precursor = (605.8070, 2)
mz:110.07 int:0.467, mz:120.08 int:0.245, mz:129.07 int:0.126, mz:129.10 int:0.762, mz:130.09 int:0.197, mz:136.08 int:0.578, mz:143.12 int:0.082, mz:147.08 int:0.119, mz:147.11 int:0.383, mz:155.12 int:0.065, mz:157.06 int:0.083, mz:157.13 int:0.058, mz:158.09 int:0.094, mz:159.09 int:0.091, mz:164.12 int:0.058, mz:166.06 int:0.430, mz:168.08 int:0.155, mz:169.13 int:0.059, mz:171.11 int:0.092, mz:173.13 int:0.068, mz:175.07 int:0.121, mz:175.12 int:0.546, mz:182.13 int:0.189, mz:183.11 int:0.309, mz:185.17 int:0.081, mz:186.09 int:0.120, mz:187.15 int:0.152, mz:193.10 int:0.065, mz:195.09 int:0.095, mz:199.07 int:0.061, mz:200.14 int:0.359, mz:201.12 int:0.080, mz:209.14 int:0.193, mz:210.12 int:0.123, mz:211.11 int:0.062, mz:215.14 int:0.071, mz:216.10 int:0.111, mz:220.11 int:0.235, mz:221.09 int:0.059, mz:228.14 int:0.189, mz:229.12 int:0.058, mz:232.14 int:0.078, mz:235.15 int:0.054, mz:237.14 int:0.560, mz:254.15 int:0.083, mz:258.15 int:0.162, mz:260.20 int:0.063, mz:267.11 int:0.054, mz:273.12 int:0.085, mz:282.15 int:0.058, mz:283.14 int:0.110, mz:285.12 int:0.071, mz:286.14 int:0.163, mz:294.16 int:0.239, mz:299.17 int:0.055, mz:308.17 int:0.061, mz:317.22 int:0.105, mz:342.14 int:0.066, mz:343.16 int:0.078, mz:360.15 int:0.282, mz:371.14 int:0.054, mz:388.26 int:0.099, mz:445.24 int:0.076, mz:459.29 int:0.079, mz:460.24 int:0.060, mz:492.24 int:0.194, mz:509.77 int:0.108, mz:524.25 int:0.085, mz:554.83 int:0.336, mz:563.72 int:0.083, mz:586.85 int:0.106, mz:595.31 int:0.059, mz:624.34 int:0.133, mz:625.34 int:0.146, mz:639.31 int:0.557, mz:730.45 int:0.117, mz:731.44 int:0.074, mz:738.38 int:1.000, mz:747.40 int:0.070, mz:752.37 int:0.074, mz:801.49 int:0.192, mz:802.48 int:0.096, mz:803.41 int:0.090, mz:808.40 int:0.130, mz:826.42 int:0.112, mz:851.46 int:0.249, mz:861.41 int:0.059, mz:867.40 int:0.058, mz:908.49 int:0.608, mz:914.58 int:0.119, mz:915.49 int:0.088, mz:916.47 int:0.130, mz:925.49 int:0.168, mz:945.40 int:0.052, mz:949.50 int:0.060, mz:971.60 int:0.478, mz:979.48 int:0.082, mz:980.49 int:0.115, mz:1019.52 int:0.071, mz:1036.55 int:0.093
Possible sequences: {"SSQGIVFTTDR": "very strong, 99%"}
Mods: none; Elemental formula: C51H83N15O19; Error: +0.4 ppm; Backbone bonds with an ion: 7 of 10; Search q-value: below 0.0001; Residues whose order the peaks leave open: T8-D10
Ions assigned: 175.12 y1; 492.24 y4; 639.31 y5; 738.38 y6; 851.46 y7; 908.49 y8; 1036.55 y9; 175.07 b2; 360.15 b4; 158.09 y1-NH3; 273.12 y2-NH3; 1019.52 y9-NH3; 509.77 y9-H2O++; 157.06 b2-H2O; 285.12 b3-H2O; 342.14 b4-H2O; 147.08 a2; 299.17 internal QGI; 120.08 imm F
Probable second peptide in the scan: VHGLAGTLAAGLK (2+, m/z 604.36): 147.11 y1; 237.14 b2; 260.20 y2; 294.16 b3; 317.22 y3; 388.26 y4; 459.29 y5; 801.49 y9; 971.60 y11

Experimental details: Proteins were subjected to digestion with trypsin. Fragmentation type: HCD.